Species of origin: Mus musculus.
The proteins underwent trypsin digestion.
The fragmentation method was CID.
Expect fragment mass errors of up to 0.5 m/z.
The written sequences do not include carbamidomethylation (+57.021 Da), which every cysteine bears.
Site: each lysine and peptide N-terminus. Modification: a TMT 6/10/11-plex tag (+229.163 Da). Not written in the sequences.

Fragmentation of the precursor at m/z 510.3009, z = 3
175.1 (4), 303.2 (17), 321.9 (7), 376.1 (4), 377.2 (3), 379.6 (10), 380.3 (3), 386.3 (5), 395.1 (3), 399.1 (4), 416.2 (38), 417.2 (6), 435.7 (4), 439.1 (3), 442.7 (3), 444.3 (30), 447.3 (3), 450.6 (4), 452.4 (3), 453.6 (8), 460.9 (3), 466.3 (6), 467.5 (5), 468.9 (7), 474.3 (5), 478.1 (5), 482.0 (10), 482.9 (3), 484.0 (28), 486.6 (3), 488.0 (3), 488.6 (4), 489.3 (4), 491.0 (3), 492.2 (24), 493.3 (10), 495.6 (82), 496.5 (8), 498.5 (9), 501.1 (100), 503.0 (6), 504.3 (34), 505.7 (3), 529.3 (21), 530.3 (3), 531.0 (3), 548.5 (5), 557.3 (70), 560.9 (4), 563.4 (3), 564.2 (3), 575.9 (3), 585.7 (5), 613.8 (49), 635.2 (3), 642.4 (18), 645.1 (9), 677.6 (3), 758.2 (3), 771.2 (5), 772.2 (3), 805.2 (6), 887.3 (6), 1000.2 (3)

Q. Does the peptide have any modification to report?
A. No, none.

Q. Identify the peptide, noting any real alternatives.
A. ETANLELLLQR (confident, 99%)

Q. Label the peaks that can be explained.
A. y1 (175.1); y2 (303.2); b5²⁺ (379.6); y6²⁺ (386.3); y3 (416.2); y3 13C (417.2); b6²⁺ (444.3); b7-H2O²⁺ or b7-NH3²⁺ (492.2); b7²⁺ (501.1); precursor-H2O³⁺ (504.3); y4 (529.3); y4 13C (530.3); b8²⁺ (557.3); b9²⁺ (613.8); y5 (642.4)

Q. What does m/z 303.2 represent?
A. Peak at m/z 303.2, assigned y2: the last 2 residues (QR), charge 1+.

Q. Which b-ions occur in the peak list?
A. b5, b6, b7, b8 and b9.

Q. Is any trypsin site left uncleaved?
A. No missed sites.